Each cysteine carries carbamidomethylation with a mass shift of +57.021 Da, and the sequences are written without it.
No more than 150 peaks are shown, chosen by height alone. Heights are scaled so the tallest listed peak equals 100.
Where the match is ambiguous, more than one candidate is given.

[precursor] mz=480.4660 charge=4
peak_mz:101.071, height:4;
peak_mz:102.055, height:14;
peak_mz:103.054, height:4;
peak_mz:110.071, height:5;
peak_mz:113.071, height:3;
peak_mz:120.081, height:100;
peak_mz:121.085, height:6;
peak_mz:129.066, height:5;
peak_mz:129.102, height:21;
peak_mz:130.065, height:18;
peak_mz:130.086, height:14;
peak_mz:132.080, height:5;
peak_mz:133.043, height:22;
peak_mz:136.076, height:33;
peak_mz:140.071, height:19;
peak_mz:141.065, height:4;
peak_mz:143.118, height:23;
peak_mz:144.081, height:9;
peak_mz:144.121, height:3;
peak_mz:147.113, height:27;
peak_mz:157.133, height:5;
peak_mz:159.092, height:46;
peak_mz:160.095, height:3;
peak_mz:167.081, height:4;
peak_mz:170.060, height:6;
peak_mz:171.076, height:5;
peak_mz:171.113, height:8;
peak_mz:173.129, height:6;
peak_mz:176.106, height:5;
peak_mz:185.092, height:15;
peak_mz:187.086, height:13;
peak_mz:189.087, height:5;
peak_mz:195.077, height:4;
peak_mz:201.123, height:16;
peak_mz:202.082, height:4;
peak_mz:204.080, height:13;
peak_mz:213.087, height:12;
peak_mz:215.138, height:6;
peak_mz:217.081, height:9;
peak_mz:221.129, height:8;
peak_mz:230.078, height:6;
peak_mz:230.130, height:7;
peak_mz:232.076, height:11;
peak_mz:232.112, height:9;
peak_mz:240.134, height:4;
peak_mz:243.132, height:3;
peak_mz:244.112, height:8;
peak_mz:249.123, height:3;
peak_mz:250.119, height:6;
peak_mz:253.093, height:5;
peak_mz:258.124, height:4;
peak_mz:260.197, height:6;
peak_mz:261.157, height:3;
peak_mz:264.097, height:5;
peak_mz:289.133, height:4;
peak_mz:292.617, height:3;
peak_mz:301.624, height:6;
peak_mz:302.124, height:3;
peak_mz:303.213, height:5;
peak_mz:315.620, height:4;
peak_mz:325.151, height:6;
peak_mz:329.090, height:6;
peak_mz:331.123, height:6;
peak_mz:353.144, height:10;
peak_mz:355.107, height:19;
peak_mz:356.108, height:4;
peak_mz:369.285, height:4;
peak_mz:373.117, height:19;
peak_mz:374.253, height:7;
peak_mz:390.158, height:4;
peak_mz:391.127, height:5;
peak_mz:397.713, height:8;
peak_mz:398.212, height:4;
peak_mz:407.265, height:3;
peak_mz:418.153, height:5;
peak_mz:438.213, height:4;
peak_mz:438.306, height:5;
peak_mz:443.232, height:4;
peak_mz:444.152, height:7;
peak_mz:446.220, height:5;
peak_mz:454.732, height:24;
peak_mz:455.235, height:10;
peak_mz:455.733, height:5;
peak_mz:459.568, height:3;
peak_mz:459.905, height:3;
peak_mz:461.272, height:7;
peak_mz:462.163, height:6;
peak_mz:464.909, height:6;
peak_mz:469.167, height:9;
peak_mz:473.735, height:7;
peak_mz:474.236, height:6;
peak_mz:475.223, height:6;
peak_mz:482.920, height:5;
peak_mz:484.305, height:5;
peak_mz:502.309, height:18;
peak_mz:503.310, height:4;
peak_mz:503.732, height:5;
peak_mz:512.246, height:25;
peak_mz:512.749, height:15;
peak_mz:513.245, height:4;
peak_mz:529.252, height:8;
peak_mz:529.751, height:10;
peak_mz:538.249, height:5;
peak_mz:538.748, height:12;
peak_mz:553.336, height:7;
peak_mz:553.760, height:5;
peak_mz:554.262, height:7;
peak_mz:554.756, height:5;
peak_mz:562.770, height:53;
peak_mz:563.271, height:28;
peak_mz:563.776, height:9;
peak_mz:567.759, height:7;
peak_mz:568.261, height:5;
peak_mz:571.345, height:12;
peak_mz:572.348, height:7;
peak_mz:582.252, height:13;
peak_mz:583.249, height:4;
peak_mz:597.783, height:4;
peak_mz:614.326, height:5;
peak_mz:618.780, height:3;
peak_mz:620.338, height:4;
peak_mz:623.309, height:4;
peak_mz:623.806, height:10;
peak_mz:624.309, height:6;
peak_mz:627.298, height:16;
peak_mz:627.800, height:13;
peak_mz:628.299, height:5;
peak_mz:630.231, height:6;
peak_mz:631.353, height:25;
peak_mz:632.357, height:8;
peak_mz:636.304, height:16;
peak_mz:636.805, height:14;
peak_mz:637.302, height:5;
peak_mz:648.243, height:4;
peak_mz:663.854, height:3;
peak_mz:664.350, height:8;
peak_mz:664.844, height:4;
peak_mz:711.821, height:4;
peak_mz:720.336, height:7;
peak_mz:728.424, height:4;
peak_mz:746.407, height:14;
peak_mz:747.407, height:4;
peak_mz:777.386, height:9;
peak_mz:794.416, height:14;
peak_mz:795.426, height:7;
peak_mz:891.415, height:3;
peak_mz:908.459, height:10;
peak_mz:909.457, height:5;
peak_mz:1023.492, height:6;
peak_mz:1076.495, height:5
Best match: ETCAWFTDNYEQARK [0.99]
Modifications: only the fixed ones
Molecular formula: C83H119N23O28S
Calculated monoisotopic mass: 1917.8316 Da
Precursor mass error: +1.7 ppm
Cleavages seen: 12 of 14
Protein: GDP-L-fucose synthase (GFUS, Q13630)
Protein positions: 307-321
Organism: Homo sapiens
Measured neutral mass: 1917.835 Da
Order not fixed by the main ion series: E1-C3
Peak identities:
mz,ion
101.071,immonium Q
102.055,a1
120.081,immonium F
121.085,immonium F isotope
129.102,y1-H2O
130.086,y1-NH3
133.043,immonium C(cam)
136.076,immonium Y
147.113,y1
159.092,immonium W
160.095,immonium W isotope
189.087,TD-CO internal
202.082,DN-CO internal
204.080,CA-CO internal
213.087,b2-H2O
217.081,TD internal
221.129,FT-CO internal
230.078,DN internal
230.130,AW-CO internal
232.076,CA internal
249.123,FT internal
258.124,AW internal
303.213,y2
331.123,TDN internal
373.117,b3-H2O
374.253,y3
391.127,b3
397.713,y6^2+
398.212,y6^2+ isotope
418.153,CAW internal
444.152,b4-H2O
446.220,y7-NH3^2+
454.732,y7^2+
455.235,y7^2+ isotope
455.733,y7^2+ 2nd isotope
462.163,b4
502.309,y4
503.310,y4 isotope
503.732,y8-NH3^2+
512.246,y8^2+
512.749,y8^2+ isotope
553.760,y9-H2O^2+
554.262,y9-NH3^2+
562.770,y9^2+
563.271,y9^2+ isotope
563.776,y9^2+ 2nd isotope
614.326,y5-NH3
627.298,y10-H2O^2+
627.800,y10-H2O^2+ isotope
628.299,y10-H2O^2+ 2nd isotope
630.231,b5-H2O
631.353,y5
632.357,y5 isotope
636.304,y10^2+
636.805,y10^2+ isotope
637.302,y10^2+ 2nd isotope
648.243,b5
720.336,y11-H2O^2+
777.386,y6-NH3
794.416,y6
795.426,y6 isotope
908.459,y7
909.457,y7 isotope
1023.492,y8

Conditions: Source organism: Homo sapiens. Sample conditions: material: colorectal tissue, microdissected cells (FFPE); clinical group: adenoma. Enzymatic digestion was performed using trypsin. Fragmentation: HCD.